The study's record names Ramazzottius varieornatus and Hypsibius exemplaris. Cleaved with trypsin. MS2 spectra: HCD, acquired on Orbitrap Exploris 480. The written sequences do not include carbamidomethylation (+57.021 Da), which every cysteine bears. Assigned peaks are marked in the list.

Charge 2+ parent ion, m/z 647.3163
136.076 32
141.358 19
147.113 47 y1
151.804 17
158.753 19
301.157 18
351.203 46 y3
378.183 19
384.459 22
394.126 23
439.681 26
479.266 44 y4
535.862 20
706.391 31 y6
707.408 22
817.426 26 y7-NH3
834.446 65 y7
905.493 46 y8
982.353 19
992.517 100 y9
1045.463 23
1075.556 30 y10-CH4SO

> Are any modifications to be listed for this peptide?
Yes, oxidation on M3.

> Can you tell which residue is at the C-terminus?
K, lysine.

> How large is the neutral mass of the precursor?
Neutral mass = 2 × (m/z − 1.00728) = 1292.618 Da.

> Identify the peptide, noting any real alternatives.
GPM[+15.9949]SAQNLQGFK
Confidence: confident, 99%
Other contenders: nothing close

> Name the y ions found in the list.
y1, y3, y4, y6, y7, y8 and y9.

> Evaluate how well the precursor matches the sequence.
The error is -0.2 ppm, given a calculated m/z of 647.3164.

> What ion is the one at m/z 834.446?
The m/z 834.446 peak is y7, meaning the last 7 residues (QNLQGFK), charge 1+.